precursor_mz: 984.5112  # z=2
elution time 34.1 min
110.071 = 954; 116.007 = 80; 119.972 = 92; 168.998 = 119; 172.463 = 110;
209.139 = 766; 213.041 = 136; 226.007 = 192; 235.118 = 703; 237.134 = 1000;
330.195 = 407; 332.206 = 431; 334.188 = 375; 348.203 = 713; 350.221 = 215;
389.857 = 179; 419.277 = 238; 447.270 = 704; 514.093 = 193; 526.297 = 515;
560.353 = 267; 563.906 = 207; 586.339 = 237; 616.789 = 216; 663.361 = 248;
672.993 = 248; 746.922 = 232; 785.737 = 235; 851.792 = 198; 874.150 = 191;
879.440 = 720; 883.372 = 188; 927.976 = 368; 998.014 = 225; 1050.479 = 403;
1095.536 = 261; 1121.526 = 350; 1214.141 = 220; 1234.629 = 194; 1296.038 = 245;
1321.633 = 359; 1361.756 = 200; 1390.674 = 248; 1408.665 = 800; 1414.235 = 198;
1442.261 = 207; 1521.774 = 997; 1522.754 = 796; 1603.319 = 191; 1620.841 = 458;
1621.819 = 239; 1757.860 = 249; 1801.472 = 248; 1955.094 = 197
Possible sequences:
#1 LPHVLSSIAEEEHHLEK [0.99]
Mods: none
Chemical formula: C87H138N24O28
Calculated mass: 1967.0112 Da
Error: -1.7 ppm
Precursor neutral mass: 1967.008 Da
Stretches of unproven order: S7-I8, H14-K17
Marked peaks:
  526.297 y4
  663.361 y5
  1050.479 y8
  1121.526 y9
  1321.633 y11
  1408.665 y12
  1521.774 y13
  1620.841 y14
  1757.860 y15
  879.440 y15^2+
  927.976 y16^2+
  348.203 b3
  447.270 b4
  560.353 b5
  1390.674 y12-18
  330.195 b3-18
  419.277 a4
  209.139 int. HV-28
  235.118 int. PH
  237.134 int. HV
  334.188 int. PHV
  350.221 int. HVL
  110.071 imm. H

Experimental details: Sample details: run type: standard. Fragmentation mode: HCD. The peptides are synthetic standards.